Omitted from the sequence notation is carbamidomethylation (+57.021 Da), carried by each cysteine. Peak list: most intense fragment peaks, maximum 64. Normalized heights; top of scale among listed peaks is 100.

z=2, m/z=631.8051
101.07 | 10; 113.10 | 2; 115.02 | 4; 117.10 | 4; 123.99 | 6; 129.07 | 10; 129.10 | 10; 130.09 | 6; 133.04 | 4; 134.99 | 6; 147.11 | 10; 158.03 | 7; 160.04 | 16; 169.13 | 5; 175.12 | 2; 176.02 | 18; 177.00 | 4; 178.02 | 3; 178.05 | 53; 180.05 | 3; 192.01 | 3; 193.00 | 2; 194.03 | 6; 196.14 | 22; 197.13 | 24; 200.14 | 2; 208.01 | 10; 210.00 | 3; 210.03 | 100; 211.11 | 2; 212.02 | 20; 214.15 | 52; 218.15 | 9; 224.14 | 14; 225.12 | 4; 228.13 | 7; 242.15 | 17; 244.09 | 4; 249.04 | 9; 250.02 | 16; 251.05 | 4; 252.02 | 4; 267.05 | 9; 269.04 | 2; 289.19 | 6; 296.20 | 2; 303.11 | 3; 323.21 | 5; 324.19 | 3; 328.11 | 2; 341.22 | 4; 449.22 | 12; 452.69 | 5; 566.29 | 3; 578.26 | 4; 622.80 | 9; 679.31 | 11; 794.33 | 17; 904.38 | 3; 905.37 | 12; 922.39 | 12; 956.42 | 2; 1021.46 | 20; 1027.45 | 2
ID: QIVQDTECAAK
Conf.: 99%
Runners-up: nothing close
PTMs: only the fixed ones | Error: -1.3 ppm | Cleavages seen: 9 of 10 | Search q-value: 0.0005 | Neutral mass: 1261.596 Da | Stretches of unproven order: Q1-I2
Fragment annotation:
101.07 a1+
129.10 y1-H2O+
130.09 y1-NH3+
133.04 immonium C(cam)
147.11 y1+
200.14 y2-H2O+
214.15 a2+
218.15 y2+
224.14 b2-H2O+
225.12 b2-NH3+
242.15 b2+
289.19 y3+
303.11 internal-CAA
323.21 b3-H2O+
324.19 b3-NH3+
341.22 b3+
449.22 y4+
452.69 y8-H2O++
566.29 b5-H2O+
578.26 y5+
622.80 p-H2O++
679.31 y6+
794.33 y7+
904.38 y8-H2O+
905.37 y8-NH3+
922.39 y8+
956.42 b8-H2O+
1021.46 y9+
1027.45 b9-H2O+

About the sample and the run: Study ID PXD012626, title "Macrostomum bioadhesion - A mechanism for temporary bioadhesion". The sample material stems from Macrostomum lignano. Digestion enzyme: trypsin. Instrument: Q Exactive (fragmentation by HCD).